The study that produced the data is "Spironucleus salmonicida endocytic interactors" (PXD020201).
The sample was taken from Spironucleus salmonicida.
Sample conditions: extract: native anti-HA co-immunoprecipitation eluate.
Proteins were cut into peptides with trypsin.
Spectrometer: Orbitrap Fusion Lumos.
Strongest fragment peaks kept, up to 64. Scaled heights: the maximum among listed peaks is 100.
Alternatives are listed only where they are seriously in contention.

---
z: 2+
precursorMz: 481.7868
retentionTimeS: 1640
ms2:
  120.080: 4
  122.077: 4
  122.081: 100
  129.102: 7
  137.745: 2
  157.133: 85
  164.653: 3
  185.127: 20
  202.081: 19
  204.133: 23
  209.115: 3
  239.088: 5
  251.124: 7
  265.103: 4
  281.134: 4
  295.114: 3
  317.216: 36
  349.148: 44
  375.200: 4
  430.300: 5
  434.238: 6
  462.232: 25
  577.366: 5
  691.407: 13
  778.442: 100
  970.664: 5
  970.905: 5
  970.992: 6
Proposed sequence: AISNFIIGK (0.99)
PTMs: none
Elemental formula: C45H75N11O12
Theoretical neutral mass: 961.5597 Da
Bond coverage: 6 of 8
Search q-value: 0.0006
Precursor neutral mass: 961.559 Da
Assigned peaks:
mz,ion
120.080,imm F
129.102,y1-H2O
157.133,a2
185.127,b2
202.081,SN internal
204.133,y2
317.216,y3
349.148,SNF internal
375.200,NFI internal
430.300,y4
462.232,ISNF internal
577.366,y5
691.407,y6
778.442,y7